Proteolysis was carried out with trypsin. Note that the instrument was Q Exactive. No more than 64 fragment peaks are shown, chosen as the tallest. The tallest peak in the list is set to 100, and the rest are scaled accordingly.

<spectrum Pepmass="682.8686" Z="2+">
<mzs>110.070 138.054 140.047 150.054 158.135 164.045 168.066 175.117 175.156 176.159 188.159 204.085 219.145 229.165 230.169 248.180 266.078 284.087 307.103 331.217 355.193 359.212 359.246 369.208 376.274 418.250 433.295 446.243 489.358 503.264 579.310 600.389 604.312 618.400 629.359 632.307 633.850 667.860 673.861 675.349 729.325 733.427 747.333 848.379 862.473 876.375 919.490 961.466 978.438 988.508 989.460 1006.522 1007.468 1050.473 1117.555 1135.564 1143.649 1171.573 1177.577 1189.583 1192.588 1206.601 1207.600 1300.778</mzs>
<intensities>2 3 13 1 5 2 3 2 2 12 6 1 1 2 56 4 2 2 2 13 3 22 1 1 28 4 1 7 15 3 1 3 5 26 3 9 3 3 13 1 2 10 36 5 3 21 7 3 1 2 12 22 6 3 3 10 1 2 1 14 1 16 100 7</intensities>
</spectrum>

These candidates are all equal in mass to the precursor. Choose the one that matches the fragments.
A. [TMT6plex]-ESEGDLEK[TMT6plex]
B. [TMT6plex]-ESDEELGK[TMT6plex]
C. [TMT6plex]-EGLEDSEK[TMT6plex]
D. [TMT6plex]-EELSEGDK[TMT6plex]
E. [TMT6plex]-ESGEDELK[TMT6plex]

E, which is [TMT6plex]-ESGEDELK[TMT6plex]. Matched b and y ions: 10 for A, 7 for B, 4 for C, 4 for D and 14 for E.

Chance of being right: 0.99
Marked peaks: whole tag (230.17) | a1 (331.22) | b1 (359.21) | y1-17 (359.25) | y1 (376.27) | a2 (418.25) | b2 (446.24) | y2 (489.36) | b3 (503.26) | y3-18 (600.39) | a4 (604.31) | y3 (618.40) | b4 (632.31) | precursor-18(2+) (673.86) | b5-18 (729.33) | y4 (733.43) | b5 (747.33) | a6 (848.38) | y5 (862.47) | b6 (876.38) | y6 (919.49) | a7 (961.47) | y7-18 (988.51) | b7 (989.46) | y7 (1006.52)